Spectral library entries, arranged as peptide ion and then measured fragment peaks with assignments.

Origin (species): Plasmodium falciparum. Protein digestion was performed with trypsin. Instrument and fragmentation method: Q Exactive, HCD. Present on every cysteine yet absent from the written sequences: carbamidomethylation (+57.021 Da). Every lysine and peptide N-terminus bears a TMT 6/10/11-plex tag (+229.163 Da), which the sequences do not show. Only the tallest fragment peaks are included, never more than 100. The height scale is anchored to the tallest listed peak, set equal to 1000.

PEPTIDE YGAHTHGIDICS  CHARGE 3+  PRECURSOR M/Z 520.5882
110.0716 , 1000 = Imm-H
116.0168 , 177
133.0432 , 719 = Imm-C(cam)
136.0758 , 59 = Imm-Y
138.0662 , 27
143.1181 , 60
157.0609 , 188
166.0612 , 53
167.0556 , 37
167.0929 , 60
171.1129 , 27
173.1497 , 21
175.1190 , 45
176.1599 , 31
179.0487 , 20
183.1130 , 28
186.1532 , 21
188.1599 , 36
193.1086 , 38
195.0879 , 176
201.1236 , 56
204.0327 , 95
211.1192 , 56
214.1352 , 31
221.1035 , 23
223.0829 , 28
230.1704 , 391 = intact tag
231.0438 , 33
232.0280 , 27
239.1141 , 107
248.0702 , 102 = y2-H2O
248.1809 , 144
249.0541 , 75
261.0983 , 28
266.0807 , 151 = y2
280.1768 , 23
286.1399 , 27 = internal GID
290.1604 , 41
296.1356 , 44 = internal THG
299.0618 , 56
299.4911 , 41
300.0609 , 44
308.1718 , 41 = internal HGI
315.6818 , 32
329.6793 , 72 = b4 2+
346.8608 , 69
357.2002 , 46
358.2288 , 35
365.2391 , 33 = a1
371.1977 , 86 = b5-H2O 2+
376.2756 , 83
380.2029 , 72 = b5 2+
393.2336 , 52 = b1
394.5348 , 53
403.7172 , 32
412.7220 , 133
416.7244 , 31
423.1988 , 278 = internal HGID
425.2279 , 23
425.7299 , 328
426.7197 , 70
434.7353 , 195
439.7275 , 86 = b6-H2O 2+
446.2255 , 43
448.7325 , 168 = b6 2+
450.2552 , 100 = b2
455.2303 , 260
467.2820 , 30
468.2380 , 180 = b7-H2O 2+
471.1991 , 25
477.2434 , 429 = b7 2+
493.2973 , 103 = a3
497.7742 , 20
510.7833 , 49
524.2464 , 70
533.7856 , 47 = b8 2+
560.2803 , 44
569.2856 , 23
582.2940 , 151 = b9-H2O 2+
591.2989 , 428 = b9 2+
627.4024 , 20
630.3563 , 179 = a4
658.3513 , 311 = b4
662.3269 , 40
675.3781 , 93
683.3738 , 29
713.3924 , 20
715.3720 , 125
715.4085 , 34
731.4047 , 83 = a5
741.3885 , 152 = b5-H2O
759.3995 , 186 = b5
881.5223 , 32
882.4711 , 23
882.5202 , 46
883.4699 , 47
884.5266 , 25
885.4785 , 35
885.5268 , 27
886.4783 , 42
Certainty: almost certain, 99%

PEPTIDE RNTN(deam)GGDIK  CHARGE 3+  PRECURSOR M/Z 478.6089
110.0716 , 130
115.0503 , 15 = internal GG
136.0757 , 31
145.0609 , 18
167.0928 , 37
172.6283 , 20
173.1499 , 34
175.1190 , 21
175.1563 , 24
186.1530 , 21
188.1598 , 22
193.6394 , 89 = b1 2+
198.6260 , 16
201.1234 , 47
202.1527 , 20
202.6446 , 50
213.9823 , 57
215.1606 , 17
218.1501 , 38
219.1469 , 30
221.1600 , 29
222.1573 , 39
230.0771 , 36 = internal N(deam)GG
230.1703 , 402 = intact tag
236.6633 , 91
247.1967 , 22
248.1808 , 192
249.1497 , 91
250.6607 , 61 = b2 2+
251.1529 , 51
259.6661 , 210
261.1555 , 15
265.1739 , 29
269.6688 , 17
270.1603 , 35
278.6741 , 34
279.1715 , 17
279.1896 , 94
283.6660 , 37
287.1870 , 196
288.1764 , 21
292.1795 , 36 = b3-H2O 2+
292.6949 , 16
300.6926 , 111
301.1845 , 80 = b3 2+
303.0845 , 22
309.6978 , 57
310.1898 , 320
313.7006 , 27
315.2596 , 15
318.6687 , 16
322.2043 , 25 = y4-H2O 2+
322.7057 , 577
334.2444 , 15
336.6848 , 133
343.2542 , 21
344.2129 , 18
344.2490 , 50
345.1043 , 19 = internal N(deam)GGD
349.6926 , 37 = b4-H2O 2+
355.7051 , 16
358.1961 , 34
358.6979 , 1000 = b4 2+
369.2448 , 54
375.2726 , 22
376.2756 , 489 = y1
386.2713 , 33 = b1
437.2406 , 26
442.3226 , 21
473.2330 , 157 = b7 2+
475.2618 , 19
483.2875 , 108 = b2-NH3
485.3287 , 18
489.3599 , 344 = y2
505.3186 , 16
518.3252 , 15
540.3090 , 20
556.3403 , 26
556.3655 , 21
557.3699 , 27
558.2625 , 20
559.2617 , 41
561.2725 , 32
566.3242 , 21
584.3353 , 68 = b3-NH3
601.3608 , 21 = b3
602.3464 , 19
604.3872 , 37 = y3
619.3731 , 40
638.3453 , 31
639.8510 , 29
661.4090 , 23 = y4
699.3623 , 50 = b4-NH3
716.3885 , 77 = b4
717.4264 , 21
718.4297 , 500 = y5
787.4526 , 17
833.4570 , 15 = y6
928.4323 , 43 = b7-NH3
945.4581 , 59 = b7
Certainty: almost certain, 99%

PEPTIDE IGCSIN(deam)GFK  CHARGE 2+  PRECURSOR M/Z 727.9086
110.0716 , 77
120.0811 , 36 = Imm-F
134.0966 , 13
136.0757 , 17
155.1260 , 10
159.1333 , 14
173.1497 , 51
175.0154 , 12
175.1564 , 32
176.1598 , 52
186.1531 , 52
188.1598 , 75
214.0824 , 20
218.0595 , 12 = internal GC
221.1601 , 11
222.1571 , 12
229.1671 , 36
229.1862 , 14
230.1703 , 1000 = intact tag
239.1060 , 11
248.1808 , 130
287.0809 , 15 = internal GCS-H2O
303.0890 , 16
305.0915 , 17 = internal GCS
315.2594 , 207 = a1
329.2388 , 11
343.1427 , 10
343.2542 , 157 = b1
376.2757 , 202 = y1
400.2758 , 80 = b2
422.2399 , 10
444.2652 , 16
469.2976 , 19
523.3444 , 55 = y2
532.3116 , 71 = a3
538.2682 , 13
541.2741 , 12
556.3293 , 15
560.3065 , 95 = b3
579.3636 , 15
580.3658 , 542 = y3
606.3459 , 12
619.3439 , 97 = a4
629.3276 , 21 = b4-H2O
647.3386 , 151 = b4
649.3883 , 16
678.3660 , 25 = y4-NH3
695.3929 , 193 = y4
732.4282 , 101 = a5
742.4119 , 14 = b5-H2O
760.4229 , 63 = b5
777.4501 , 14
778.4330 , 30
803.4660 , 16
808.4770 , 17 = y5
875.4498 , 212 = b6
895.5090 , 21 = y6
932.4725 , 22 = b7
1051.5457 , 13
1097.5509 , 11
1112.5608 , 47 = y8
1225.6465 , 13
1296.6793 , 19
1297.6818 , 34
1299.6914 , 26
1300.6909 , 30
Certainty: almost certain, 99%

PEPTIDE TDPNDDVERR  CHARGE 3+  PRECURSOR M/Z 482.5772
110.0716 , 331
112.0872 , 153 = Imm-R-NH3
115.0868 , 65
116.0709 , 41
136.0758 , 39
156.0769 , 24
157.1084 , 20 = y1-H2O
158.0925 , 51 = y1-NH3
166.1137 , 356 = y2 2+
167.0818 , 28
173.1498 , 37
175.1190 , 459 = y1
176.1597 , 32
184.1084 , 25 = internal PN-CO
186.1530 , 24
187.1080 , 93
188.1596 , 25
193.1085 , 39
199.0718 , 24
209.0921 , 23
209.1398 , 35
212.1028 , 95 = internal PN
213.0867 , 20 = internal DP
214.7242 , 100
230.1703 , 330 = intact tag
230.6353 , 41 = y3 2+
236.1507 , 31
248.1809 , 178
249.0985 , 20
267.1091 , 21
271.1876 , 37
280.1692 , 339 = y4 2+
289.1992 , 24
303.0922 , 59
303.2232 , 63 = a1
304.1613 , 33
310.1035 , 59
313.2086 , 37 = y2-H2O
314.1936 , 75 = y2-NH3
317.6617 , 21
326.6669 , 22
327.1299 , 57 = internal DPN
330.2343 , 30
331.2184 , 211 = b1
337.6826 , 149 = y5 2+
340.1742 , 21
340.6639 , 38
348.2439 , 25
374.2599 , 111
376.2759 , 131
395.1964 , 29 = y6 2+
400.2307 , 34
402.2185 , 30
403.2302 , 80
403.5954 , 23
407.1201 , 26
425.1297 , 43
425.2251 , 29
428.2341 , 59 = b2-H2O
433.2978 , 21
435.1907 , 41
442.1569 , 75 = internal DPND
443.2360 , 183 = y3-NH3
445.2415 , 53
446.2449 , 1000 = b2
452.2177 , 45 = y7 2+
460.2630 , 24 = y3
473.3280 , 32
490.3192 , 54
491.7389 , 46 = y8-H2O 2+
492.2311 , 47 = y8-NH3 2+
500.7441 , 410 = y8 2+
513.2305 , 23
513.3159 , 22
518.2568 , 61
542.2778 , 24
542.3042 , 51 = y4-NH3
543.2613 , 62
543.2983 , 51 = b3
559.3304 , 47 = y4
604.3634 , 34
605.3456 , 42
614.3257 , 26
633.2842 , 21
645.3146 , 25
657.3357 , 50 = b4
674.3593 , 29 = y5
692.4333 , 21
729.3156 , 21
772.3632 , 64 = b5
826.3690 , 29
843.3966 , 40
844.3790 , 36
869.3750 , 25
870.3706 , 33 = b6-NH3
886.3996 , 33 = y7-NH3
887.3932 , 93 = b6
983.4527 , 32 = y8-NH3
1169.0875 , 22
1229.8153 , 21
Certainty: almost certain, 99%